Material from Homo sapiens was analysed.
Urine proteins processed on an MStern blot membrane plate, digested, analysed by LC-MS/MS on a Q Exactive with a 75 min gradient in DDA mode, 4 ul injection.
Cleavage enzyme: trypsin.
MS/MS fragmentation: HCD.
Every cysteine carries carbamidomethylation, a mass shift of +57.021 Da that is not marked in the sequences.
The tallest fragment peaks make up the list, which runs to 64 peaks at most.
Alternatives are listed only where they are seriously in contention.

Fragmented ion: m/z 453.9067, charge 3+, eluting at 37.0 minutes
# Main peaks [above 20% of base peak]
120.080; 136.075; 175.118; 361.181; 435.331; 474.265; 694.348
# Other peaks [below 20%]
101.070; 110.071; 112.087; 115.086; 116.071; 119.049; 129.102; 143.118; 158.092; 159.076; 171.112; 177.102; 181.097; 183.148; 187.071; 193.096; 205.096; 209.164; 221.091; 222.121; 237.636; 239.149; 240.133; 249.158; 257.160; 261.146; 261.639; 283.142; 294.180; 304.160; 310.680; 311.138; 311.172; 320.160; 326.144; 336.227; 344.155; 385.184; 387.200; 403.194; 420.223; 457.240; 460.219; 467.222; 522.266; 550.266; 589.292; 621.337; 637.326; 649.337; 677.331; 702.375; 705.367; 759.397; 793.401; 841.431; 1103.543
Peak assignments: 175.118 y1 +R, 304.160 y2 +E, 361.181 y3 +G, 474.265 y4 +L, 237.636 y4(2+), 637.326 y5 +Y, 694.348 y6 +G, 1103.543 y9 +YFV, 257.160 b2 +QK, 420.223 b3 +Y, 158.092 y1-NH3, 344.155 y3-NH3, 457.240 y4-NH3, 239.149 b2-H2O, 240.133 b2-NH3, 120.080 b2-H2O(2+), 403.194 b3-NH3, 550.266 b4-NH3, 649.337 b5-NH3, 705.367 b6-H2O, 101.070 a1, 143.118 int. LG-CO, 159.076 int. GE-CO, 171.112 int. LG, 187.071 int. GE, 193.096 int. GY-CO, 221.091 int. GY, 283.142 int. YF-CO, 311.138 int. YF, 320.160 int. VGY, 112.087 imm R-NH3, 136.075 imm Y
Proposed peptides: {"QKYFVGYLGER": "99%"}
Modifications: none
Calculated mass: 1358.6983 Da
Matched intensity: 76%
Bond coverage: 8 of 10
Source protein: Arachidonate 5-lipoxygenase-activating protein (ALOX5AP, P20292)
Taxon: Homo sapiens
Neutral mass: 1358.698 Da